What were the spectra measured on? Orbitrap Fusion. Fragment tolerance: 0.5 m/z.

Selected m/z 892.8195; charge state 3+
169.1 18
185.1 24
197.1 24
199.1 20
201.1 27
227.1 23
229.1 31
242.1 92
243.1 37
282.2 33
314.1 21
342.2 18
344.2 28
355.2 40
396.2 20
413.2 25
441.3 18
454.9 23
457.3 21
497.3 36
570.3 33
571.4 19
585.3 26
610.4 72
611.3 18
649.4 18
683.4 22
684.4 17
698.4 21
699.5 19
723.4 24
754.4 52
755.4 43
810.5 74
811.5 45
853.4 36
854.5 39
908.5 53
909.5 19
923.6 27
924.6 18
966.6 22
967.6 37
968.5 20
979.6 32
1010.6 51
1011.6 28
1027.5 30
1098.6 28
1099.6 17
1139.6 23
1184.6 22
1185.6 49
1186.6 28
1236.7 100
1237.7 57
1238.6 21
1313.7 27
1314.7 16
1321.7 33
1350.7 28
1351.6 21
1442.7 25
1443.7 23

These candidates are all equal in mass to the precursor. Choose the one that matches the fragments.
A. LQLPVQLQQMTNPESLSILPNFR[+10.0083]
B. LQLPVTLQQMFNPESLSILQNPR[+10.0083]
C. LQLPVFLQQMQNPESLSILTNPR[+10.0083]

It is C, LQLPVFLQQMQNPESLSILTNPR[+10.0083]. For the b and y ions, the match counts are 5 for A, 6 for B and 17 for C.

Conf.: near certain
Fragment matches:
* 185.1 = y1
* 242.1 = b2
* 282.2 = y2
* 355.2 = b3
* 396.2 = y3
* 497.3 = y4
* 570.3 = y10++
* 610.4 = y5
* 611.3 = y5 iso1
* 698.4 = b6
* 723.4 = y6
* 810.5 = y7
* 923.6 = y8
* 924.6 = y8 iso1
* 1010.6 = y9
* 1011.6 = y9 iso1
* 1139.6 = y10
* 1236.7 = y11
* 1237.7 = y11 iso1
* 1350.7 = y12
* 1351.6 = y12 iso1